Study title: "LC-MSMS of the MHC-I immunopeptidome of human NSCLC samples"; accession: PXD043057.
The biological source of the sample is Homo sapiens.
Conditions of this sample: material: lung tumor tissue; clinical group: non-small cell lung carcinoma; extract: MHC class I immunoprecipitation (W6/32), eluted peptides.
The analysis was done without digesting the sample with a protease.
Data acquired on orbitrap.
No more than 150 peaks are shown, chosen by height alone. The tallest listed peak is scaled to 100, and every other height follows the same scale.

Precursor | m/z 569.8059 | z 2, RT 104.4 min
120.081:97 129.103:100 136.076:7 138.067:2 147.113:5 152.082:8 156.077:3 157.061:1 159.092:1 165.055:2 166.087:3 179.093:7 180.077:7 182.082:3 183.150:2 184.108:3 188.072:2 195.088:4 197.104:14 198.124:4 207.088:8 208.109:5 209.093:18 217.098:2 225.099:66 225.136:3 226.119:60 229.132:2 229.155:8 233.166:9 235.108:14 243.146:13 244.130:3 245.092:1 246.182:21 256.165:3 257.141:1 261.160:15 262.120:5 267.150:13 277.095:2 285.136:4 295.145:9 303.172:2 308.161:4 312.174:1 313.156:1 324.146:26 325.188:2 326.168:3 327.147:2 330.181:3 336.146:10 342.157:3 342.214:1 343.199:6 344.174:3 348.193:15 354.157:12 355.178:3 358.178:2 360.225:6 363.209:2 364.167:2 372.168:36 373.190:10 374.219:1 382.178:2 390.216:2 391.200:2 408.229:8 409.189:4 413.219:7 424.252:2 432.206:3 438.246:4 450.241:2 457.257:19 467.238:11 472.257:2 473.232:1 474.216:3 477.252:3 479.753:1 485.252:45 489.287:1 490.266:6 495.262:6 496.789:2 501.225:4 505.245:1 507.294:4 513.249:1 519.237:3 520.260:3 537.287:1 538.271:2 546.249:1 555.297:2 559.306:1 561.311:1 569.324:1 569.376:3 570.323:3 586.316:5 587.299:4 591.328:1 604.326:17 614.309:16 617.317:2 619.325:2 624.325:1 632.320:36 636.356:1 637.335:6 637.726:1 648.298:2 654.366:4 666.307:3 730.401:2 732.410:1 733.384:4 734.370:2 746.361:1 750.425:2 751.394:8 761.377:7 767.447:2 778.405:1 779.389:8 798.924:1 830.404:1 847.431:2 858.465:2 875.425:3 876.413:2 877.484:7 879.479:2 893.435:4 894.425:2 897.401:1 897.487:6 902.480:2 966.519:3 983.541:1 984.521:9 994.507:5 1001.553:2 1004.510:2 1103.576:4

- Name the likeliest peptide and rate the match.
  HSFIFFNKV [99%]

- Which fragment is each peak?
  y2 at 246.182 | y3 at 360.225 | y4 at 507.294 | y5 at 654.366 | y6 at 767.447 | y8 at 1001.553 | b2 at 225.099 | b3 at 372.168 | b4 at 485.252 | b5 at 632.320 | b6 at 779.389 | b7 at 893.435 | y2-NH3 at 229.155 | y3-H2O at 342.214 | y3-NH3 at 343.199 | y4-H2O at 489.287 | y4-NH3 at 490.266 | y5-NH3 at 637.335 | y6-NH3 at 750.425 | y7-NH3 at 897.487 | y8-H2O at 983.541 | y8-NH3 at 984.521 | b2-H2O at 207.088 | b3-H2O at 354.157 | b4-H2O at 467.238 | b5-H2O at 614.309 | b6-H2O at 761.377 | b7-H2O at 875.425 | b7-NH3 at 876.413 | b8-NH3 at 1004.510 | a2 at 197.104 | a3 at 344.174 | a4 at 457.257 | a5 at 604.326 | a6 at 751.394 | int(SF-H2O) at 217.098 | int(FI-CO) at 233.166 | int(SF) at 235.108 | int(NK) at 243.146 | int(FI) at 261.160 | int(FN) at 262.120 | int(FF-CO) at 267.150 | int(FF) at 295.145 | int(SFI-H2O) at 330.181 | int(SFI) at 348.193 | int(FNK) at 390.216 | int(FIF) at 408.229 | int(FFN) at 409.189 | int(SFIF) at 495.262 | int(FFNK) at 537.287 | int(FIFF) at 555.297 | imm. F at 120.081

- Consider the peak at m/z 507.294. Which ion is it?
  m/z 507.294 is y4: the last 4 residues (FNKV), charge 1+.

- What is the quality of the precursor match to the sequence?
  Since the calculated m/z is 569.8058, the error works out to +0.1 ppm.

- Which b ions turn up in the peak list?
  b2, b3, b4, b5, b6 and b7.